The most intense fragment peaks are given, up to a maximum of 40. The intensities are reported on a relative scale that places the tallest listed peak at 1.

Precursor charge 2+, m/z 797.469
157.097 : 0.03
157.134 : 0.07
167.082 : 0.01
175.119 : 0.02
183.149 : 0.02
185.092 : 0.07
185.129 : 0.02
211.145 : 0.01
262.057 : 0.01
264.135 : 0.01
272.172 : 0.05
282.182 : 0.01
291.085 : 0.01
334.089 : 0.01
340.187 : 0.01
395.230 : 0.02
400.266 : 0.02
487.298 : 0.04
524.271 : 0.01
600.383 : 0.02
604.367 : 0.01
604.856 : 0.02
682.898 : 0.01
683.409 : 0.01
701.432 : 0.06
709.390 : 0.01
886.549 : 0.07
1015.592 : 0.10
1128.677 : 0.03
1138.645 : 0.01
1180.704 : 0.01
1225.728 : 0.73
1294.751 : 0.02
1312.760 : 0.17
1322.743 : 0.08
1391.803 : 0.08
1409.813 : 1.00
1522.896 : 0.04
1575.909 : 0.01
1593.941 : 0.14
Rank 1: ALPSPIEK(+57.02)TISKPR [90%]
Formula: C71H124N20O21 | Calculated monoisotopic mass: 1592.9250 Da | Intensity explained: 94% | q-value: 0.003 | Stretches of unproven order: none
Interpreted peaks:
157.097 : 0.03 <internal PS-CO>
157.134 : 0.07 <a2+>
167.082 : 0.01 <internal PS-H2O>
175.119 : 0.02 <y1+>
183.149 : 0.02 <internal LP-CO>
185.092 : 0.07 <internal PS>
185.129 : 0.02 <b2+>
211.145 : 0.01 <internal LP>
262.057 : 0.01 <unknown>
264.135 : 0.01 <unknown>
272.172 : 0.05 <y2+>
282.182 : 0.01 <b3+>
291.085 : 0.01 <unknown>
334.089 : 0.01 <unknown>
340.187 : 0.01 <internal PIE>
395.230 : 0.02 <internal LPSP>
400.266 : 0.02 <y3+>
487.298 : 0.04 <y4+>
524.271 : 0.01 <internal PSPIE>
600.383 : 0.02 <y5+>
604.367 : 0.01 <y10-H2O++>
604.856 : 0.02 <y10-NH3++>
682.898 : 0.01 <unknown>
683.409 : 0.01 <unknown>
701.432 : 0.06 <y6+>
709.390 : 0.01 <internal PSPIEK(+57.02)>
886.549 : 0.07 <y7+>
1015.592 : 0.10 <y8+>
1128.677 : 0.03 <y9+>
1138.645 : 0.01 <unknown>
1180.704 : 0.01 <unknown>
1225.728 : 0.73 <y10+>
1294.751 : 0.02 <y11-H2O+>
1312.760 : 0.17 <y11+>
1322.743 : 0.08 <unknown>
1391.803 : 0.08 <y12-H2O+>
1409.813 : 1.00 <y12+>
1522.896 : 0.04 <y13+>
1575.909 : 0.01 <unknown>
1593.941 : 0.14 <precursor+>

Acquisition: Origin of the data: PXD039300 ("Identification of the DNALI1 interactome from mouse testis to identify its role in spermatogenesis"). Source organism: Mus musculus. Conditions of this sample: material: testis; genotype: wild type; treatment: anti-DNALI1 immunoprecipitation; extract: anti-DNALI1 immunoprecipitate; method: Orbitrap Fusion HCD DDA. Digestion enzyme: trypsin. Note that fragments of known charge are reported as if singly charged.